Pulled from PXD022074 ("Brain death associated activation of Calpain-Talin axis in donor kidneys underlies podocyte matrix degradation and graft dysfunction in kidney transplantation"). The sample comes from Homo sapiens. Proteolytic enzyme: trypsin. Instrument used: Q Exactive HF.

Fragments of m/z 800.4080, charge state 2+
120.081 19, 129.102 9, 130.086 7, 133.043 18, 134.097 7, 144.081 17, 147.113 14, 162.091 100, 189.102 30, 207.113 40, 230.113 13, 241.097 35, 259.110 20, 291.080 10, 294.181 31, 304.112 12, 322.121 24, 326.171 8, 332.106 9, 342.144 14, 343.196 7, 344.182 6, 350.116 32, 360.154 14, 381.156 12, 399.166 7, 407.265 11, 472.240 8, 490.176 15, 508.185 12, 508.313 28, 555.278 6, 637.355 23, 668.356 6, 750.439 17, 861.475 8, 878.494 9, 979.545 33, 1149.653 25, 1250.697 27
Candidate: [Acetyl]-FC[Carbamidomethyl]TGLTQIETLFK (confidence 90%)
Theoretical neutral mass: 1598.8014 Da | From protein: Creatine kinase B-type (CKB, P12277) | Protein's organism: Homo sapiens | Order not shown by the fragments: F1-C2
Peaks accounted for: 162.091: a1 | 979.545: y8 | 350.116: b2 | 294.181: y2 | 508.313: y4 | 1250.697: y11 | 1149.653: y10 | 322.121: a2 | 637.355: y5 | 120.081: imm. F | 133.043: imm. C(cam) | 750.439: y6 | 490.176: b4-H2O | 147.113: y1 | 230.113: internal TQ | 508.185: b4 | 407.265: y3 | 129.102: y1-H2O | 878.494: y7 | 332.106: b2-H2O | 861.475: y7-NH3 | 326.171: internal IET-H2O | 472.240: internal TQIE | 343.196: internal LTQ | 130.086: y1-NH3 | 344.182: internal IET